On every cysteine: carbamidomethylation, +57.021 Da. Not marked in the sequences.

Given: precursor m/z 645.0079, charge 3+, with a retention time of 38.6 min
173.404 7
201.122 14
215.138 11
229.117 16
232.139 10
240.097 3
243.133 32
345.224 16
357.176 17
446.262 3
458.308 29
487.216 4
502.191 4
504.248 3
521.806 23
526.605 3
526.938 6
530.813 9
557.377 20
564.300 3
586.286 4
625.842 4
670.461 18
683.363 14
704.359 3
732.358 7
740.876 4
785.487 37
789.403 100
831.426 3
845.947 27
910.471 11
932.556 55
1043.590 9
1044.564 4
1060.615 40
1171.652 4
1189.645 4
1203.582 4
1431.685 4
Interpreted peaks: 215.138 a2, 243.133 b2, 446.262 y4, 526.605 y14^3+, 526.938 y14^3+ iso1, 564.300 y15^3+, 625.842 y11^2+, 683.363 y12^2+, 732.358 y13-NH3^2+, 740.876 y13^2+, 789.403 y14^2+, 845.947 y15^2+, 910.471 y16^2+
Top hit: LEIPDDRFTGVMIALDK [90%]
PTMs: none; Molecular formula: C86H141N21O27S; Calculated mass: 1932.0026 Da; Error: -0.4 ppm; Explained intensity: 38%; Bond coverage: 7 of 16; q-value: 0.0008; Protein's organism: Ferrimicrobium acidiphilum; Order not shown by the fragments: R7-I13, A14-K17
Probable co-eluting peptide: VEQFDLVILGR (2+), giving 229.117 b2, 232.139 y2, 345.224 y3, 357.176 b3, 458.308 y4, 504.248 b4, 557.377 y5, 670.461 y6, 785.487 y7, 831.426 b7, 932.556 y8, 1060.615 y9

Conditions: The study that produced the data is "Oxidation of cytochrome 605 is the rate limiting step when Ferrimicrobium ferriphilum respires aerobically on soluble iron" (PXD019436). This sample is of Ferrimicrobium acidiphilum DSM 19497 origin. Experimental condition: strain: DSM 19497; material: cells. The peptides come from proteins digested with trypsin. Fragmentation by HCD; spectra measured on Orbitrap Fusion.